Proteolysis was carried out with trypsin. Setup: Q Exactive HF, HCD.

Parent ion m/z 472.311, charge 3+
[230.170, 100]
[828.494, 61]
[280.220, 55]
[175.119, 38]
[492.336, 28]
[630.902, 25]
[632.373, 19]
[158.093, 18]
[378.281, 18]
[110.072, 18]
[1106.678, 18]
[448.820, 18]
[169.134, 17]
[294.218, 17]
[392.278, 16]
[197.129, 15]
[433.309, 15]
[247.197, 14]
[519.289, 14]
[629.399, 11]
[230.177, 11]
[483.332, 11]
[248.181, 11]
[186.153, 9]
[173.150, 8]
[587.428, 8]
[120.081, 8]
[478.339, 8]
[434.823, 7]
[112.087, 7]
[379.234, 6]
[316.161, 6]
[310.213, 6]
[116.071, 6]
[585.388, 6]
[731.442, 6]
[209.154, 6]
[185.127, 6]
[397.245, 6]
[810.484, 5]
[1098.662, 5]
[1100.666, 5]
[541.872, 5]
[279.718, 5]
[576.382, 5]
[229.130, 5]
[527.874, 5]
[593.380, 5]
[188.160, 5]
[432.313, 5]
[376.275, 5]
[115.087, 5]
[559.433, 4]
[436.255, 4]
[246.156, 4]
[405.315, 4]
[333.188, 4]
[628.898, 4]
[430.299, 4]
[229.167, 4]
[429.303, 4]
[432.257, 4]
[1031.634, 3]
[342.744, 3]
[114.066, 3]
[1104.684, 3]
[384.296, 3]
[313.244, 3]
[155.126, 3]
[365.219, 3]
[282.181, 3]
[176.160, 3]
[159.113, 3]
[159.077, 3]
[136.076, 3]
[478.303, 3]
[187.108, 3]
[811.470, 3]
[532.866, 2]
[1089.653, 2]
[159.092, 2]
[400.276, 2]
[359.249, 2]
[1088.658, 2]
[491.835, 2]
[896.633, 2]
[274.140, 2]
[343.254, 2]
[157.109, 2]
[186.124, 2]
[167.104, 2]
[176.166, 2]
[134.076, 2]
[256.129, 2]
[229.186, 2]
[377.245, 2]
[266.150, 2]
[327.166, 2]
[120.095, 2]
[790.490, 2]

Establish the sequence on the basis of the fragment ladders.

The precursor appears at m/z 472.311 with charge 3+; its neutral mass is 1413.911 Da.

With water plus a proton (19.018) as the starting point, the y ladder from the C-terminus reads:
y1 175.119: +156.101 = R
y2 246.156: +71.037 = A
y3 333.188: +87.032 = S
y4 432.257: +99.069 = V
y5 519.289: +87.032 = S
y6 632.373: +113.084 = L/I
y7 731.442: +99.069 = V
y8 828.494: +97.052 = P
Last y ion to whole peptide (MH+): 586.42 = K(+229.16) with the terminal +229.16

b ladder from the N-terminus, baseline proton = 1.007:
b1 587.428: +586.421 = K(+229.16) with the terminal +229.16
b? 896.633: +309.205 = a stretch of undetermined residues

Match = (tmt)-K(tmt)PVLSVSAR, mass (calc.) = 1413.907 Da. The masses do not tell L from I, so that choice is not read from the ladders.

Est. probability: 99%
Peak identities: 175.119 -> y(1); 246.156 -> y(2); 333.188 -> y(3); 432.257 -> y(4); 519.289 -> y(5); 632.373 -> y(6); 731.442 -> y(7); 828.494 -> y(8); 587.428 -> b(1); 294.218 -> b(1)++; 342.744 -> b(2)++; 392.278 -> b(3)++; 896.633 -> b(4); 448.820 -> b(4)++; 492.336 -> b(5)++; 541.872 -> b(6)++; 585.388 -> b(7)++; 157.109 -> y(1)-H2O; 158.093 -> y(1)-NH3; 229.130 -> y(2)-NH3; 316.161 -> y(3)-NH3; 810.484 -> y(8)-H2O; 811.470 -> y(8)-NH3; 483.332 -> b(5)-H2O++; 532.866 -> b(6)-H2O++; 576.382 -> b(7)-H2O++; 559.433 -> a(1); 256.129 -> int SVS-H2O; 274.140 -> int SVS; 310.213 -> int PVL; 397.245 -> int PVLS; 112.087 -> imm R-NH3; 230.170 -> intact tag